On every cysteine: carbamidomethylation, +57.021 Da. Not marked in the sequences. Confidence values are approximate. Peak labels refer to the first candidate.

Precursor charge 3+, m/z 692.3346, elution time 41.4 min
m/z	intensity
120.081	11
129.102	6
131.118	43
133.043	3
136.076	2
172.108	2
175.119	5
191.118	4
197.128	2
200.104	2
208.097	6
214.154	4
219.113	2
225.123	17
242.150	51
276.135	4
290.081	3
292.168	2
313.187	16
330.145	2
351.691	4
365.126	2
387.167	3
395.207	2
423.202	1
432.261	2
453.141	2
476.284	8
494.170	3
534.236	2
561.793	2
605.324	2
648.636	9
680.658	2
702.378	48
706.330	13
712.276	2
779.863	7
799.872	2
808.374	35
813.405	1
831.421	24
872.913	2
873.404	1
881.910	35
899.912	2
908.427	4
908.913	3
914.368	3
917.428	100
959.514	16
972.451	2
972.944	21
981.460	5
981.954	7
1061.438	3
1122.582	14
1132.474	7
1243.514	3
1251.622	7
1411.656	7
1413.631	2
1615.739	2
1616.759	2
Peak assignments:
  917.428 y15 2+
  242.150 b2
  702.378 y6
  881.910 y14 2+
  808.374 y13 2+
  831.421 y7
  972.944 y16-NH3 2+
  225.123 b2-NH3
  959.514 y8
  313.187 b3
  1122.582 y9
  706.330 y11 2+
  120.081 immonium F
  476.284 y4
  1251.622 y10
  1411.656 y11
  981.954 y16 2+ M+1
  779.863 y12 2+
  175.119 y1
  981.460 y16 2+
  214.154 a2
  351.691 y6 2+
  191.118 int AF-CO
  276.135 int AFG
  908.427 y15-H2O 2+
  908.913 y15-NH3 2+
  290.081 int CE
  133.043 immonium C(cam)
  494.170 int GFCE
  219.113 int AF
  200.104 int QA
  365.126 int GFC
  172.108 int QA-CO
  453.141 int CEY
  136.076 immonium Y
  561.793 y9 2+
  972.451 y16-H2O 2+
  1615.739 y13
  605.324 y5
  423.202 int AFGF
  813.405 y7-H2O
Top hit: LQAFGFCEYKEPESTLR (very strong, 99%)
Formula: C93H139N23O29S | Calculated monoisotopic mass: 2073.9830 Da | Intensity explained: 82% | Bonds covered: 14 of 16 | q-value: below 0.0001 | Taxon: Homo sapiens | Precursor neutral mass: 2073.982 Da | Residues whose order the peaks leave open: S14-L16

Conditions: Taxon: Homo sapiens. Experimental condition: material: cell lysate affinity pull-down. Enzymatic digestion was performed using trypsin. Spectra were recorded on Q Exactive Plus using HCD fragmentation.